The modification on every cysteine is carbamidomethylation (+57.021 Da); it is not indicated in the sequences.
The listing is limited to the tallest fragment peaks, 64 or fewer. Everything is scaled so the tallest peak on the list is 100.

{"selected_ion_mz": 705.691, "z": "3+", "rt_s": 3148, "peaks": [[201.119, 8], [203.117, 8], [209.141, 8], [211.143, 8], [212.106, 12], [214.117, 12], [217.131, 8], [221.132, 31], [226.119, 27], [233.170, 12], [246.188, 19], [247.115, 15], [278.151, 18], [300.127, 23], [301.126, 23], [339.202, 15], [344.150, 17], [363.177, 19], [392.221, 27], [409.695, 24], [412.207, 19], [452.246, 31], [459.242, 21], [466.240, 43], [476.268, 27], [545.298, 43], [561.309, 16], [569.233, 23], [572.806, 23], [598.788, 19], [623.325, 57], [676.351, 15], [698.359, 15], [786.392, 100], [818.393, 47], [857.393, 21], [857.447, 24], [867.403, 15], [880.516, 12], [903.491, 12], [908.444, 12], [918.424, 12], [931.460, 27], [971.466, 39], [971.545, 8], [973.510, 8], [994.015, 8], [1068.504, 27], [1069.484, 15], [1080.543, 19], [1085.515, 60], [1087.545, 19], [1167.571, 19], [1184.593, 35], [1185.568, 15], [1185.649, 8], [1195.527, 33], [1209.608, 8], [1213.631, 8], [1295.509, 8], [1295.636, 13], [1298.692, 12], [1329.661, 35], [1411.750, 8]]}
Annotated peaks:
| m/z | ion |
|---|---|
| 212.106 | b3-H2O |
| 214.117 | int(VN) |
| 300.127 | int(NNA) |
| 363.177 | y3 |
| 409.695 | b8^2+ |
| 459.242 | y4-NH3 |
| 466.240 | b9^2+ |
| 476.268 | y4 |
| 572.806 | b11^2+ |
| 623.325 | y5 |
| 786.392 | y6 |
| 818.393 | b8 |
| 857.447 | y7 |
| 931.460 | b9 |
| 971.466 | y8 |
| 994.015 | y17^2+ |
| 1068.504 | y9-NH3 |
| 1085.515 | y9 |
| 1167.571 | y10-NH3 |
| 1184.593 | y10 |
| 1329.661 | b13 |
Interpretation: GATLSHHNIVNNAYFIGMR
Estimated confidence: 0.99
Lower-ranked matches: none found
Monoisotopic mass: 2114.0480 Da | Share of listed intensity explained: 50% | Backbone bonds with an ion: 10 of 18 | Measured neutral mass: 2114.051 Da

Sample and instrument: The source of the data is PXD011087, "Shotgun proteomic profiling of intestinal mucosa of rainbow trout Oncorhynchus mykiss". The material is from Oncorhynchus mykiss. Rainbow trout were bath-exposed to Yersinia ruckeri biotype 1 (CSF007-82) or biotype 2 (A7959-11), or mock-exposed to sterile broth, and the posterior intestinal mucosa was sampled to profile proteome changes. Pools of three fish form three biological replicates per group; these runs are the information-dependent acquisition runs at 3 days post exposure. Recorded for this sample: material: posterior intestinal mucosa; treatment: Yersinia ruckeri biotype 2 (A7959-11) bath exposure; time: 3 days post exposure; extract: FASP tryptic digest. For digestion, trypsin was used. Spectra from TripleTOF 5600.